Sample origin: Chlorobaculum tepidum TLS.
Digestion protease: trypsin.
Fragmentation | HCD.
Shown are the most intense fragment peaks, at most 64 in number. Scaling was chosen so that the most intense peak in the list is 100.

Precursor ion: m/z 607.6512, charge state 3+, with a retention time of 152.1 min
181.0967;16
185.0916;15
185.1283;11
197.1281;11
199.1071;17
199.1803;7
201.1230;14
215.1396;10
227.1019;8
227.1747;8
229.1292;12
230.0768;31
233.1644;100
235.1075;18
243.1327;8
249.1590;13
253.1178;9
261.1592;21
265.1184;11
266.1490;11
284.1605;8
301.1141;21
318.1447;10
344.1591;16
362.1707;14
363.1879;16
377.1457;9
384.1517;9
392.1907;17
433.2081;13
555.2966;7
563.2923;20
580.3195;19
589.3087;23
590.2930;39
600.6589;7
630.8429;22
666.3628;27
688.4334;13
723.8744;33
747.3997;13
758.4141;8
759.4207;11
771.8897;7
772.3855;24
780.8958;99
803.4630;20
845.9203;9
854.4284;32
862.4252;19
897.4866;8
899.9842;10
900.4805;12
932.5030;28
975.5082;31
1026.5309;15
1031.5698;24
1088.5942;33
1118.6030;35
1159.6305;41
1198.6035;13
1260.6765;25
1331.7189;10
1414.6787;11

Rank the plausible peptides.
LFNDATALLDRIDSEK
Probability: 0.99
Competing matches: none

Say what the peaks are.
363.19: y3, 747.40: y6, 862.43: y7, 975.51: y8, 1088.59: y9, 1159.63: y10, 580.32: y10++, 1260.68: y11, 630.84: y11++, 1331.72: y12, 666.36: y12++, 723.87: y13++, 780.90: y14++, 854.43: y15++, 261.16: b2, 771.89: y14-H2O++, 772.39: y14-NH3++, 845.92: y15-NH3++, 233.16: a2, 185.13: internal-AL, 199.18: internal-LL-CO, 227.17: internal-LL, 230.08: internal-ND, 301.11: internal-NDA, 377.15: internal-FND

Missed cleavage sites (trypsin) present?
1, located after R11.

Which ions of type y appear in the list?
y3, y6, y7, y8, y9, y10, y11, y12, y13, y14 and y15.